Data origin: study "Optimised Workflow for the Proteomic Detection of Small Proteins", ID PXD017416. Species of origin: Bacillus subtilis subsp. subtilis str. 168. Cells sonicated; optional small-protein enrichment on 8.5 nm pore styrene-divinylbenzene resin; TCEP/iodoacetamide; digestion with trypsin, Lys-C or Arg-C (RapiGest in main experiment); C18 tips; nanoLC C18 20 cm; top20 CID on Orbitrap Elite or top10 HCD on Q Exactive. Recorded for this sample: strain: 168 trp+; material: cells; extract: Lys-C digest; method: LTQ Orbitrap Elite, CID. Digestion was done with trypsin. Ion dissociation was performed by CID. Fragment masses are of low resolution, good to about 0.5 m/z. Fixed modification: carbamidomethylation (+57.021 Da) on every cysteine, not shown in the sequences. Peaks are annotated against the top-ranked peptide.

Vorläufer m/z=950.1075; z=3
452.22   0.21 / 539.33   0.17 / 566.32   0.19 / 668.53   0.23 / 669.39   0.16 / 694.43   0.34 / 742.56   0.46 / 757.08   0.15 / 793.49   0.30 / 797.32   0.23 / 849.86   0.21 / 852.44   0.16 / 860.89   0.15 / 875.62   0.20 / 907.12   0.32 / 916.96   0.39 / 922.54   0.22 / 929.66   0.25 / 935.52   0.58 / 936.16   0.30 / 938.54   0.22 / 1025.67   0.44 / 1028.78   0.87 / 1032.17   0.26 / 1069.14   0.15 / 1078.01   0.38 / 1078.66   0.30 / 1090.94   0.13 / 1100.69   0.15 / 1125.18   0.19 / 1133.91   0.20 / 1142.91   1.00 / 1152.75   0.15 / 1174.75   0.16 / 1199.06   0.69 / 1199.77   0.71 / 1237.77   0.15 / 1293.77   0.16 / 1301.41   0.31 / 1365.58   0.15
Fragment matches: 539.33 is y5 | 852.44 is y8 | 1100.69 is y10 | 1237.77 is y11 | 742.56 is y13(2+) | 849.86 is y15(2+) | 907.12 is y16(2+) | 935.52 is y17(2+) | 1028.78 is y19(2+) | 1078.01 is y20(2+) | 1142.91 is y21(2+) | 1199.06 is y22(2+) | 1301.41 is y24(2+) | 916.96 is y25(3+) | 452.22 is b4 | 694.43 is b6 | 793.49 is b7 | 922.54 is b8 | 757.08 is b14(2+) | 1090.94 is b20(2+) | 1069.14 is y20-18(2+) | 1025.67 is b19-18(2+)
Best hit: (+43.01)-GFGFIEVEGGDDVFVHFTAIEGDGYK
Conf.: probable, 85%
Not ruled out: -
Molecular formula: C131H182N30O42; Explained intensity: 65%; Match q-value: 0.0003; Stretches of unproven order: G3-F4, D12-V13, F17-T18, A19-I20, G22-K26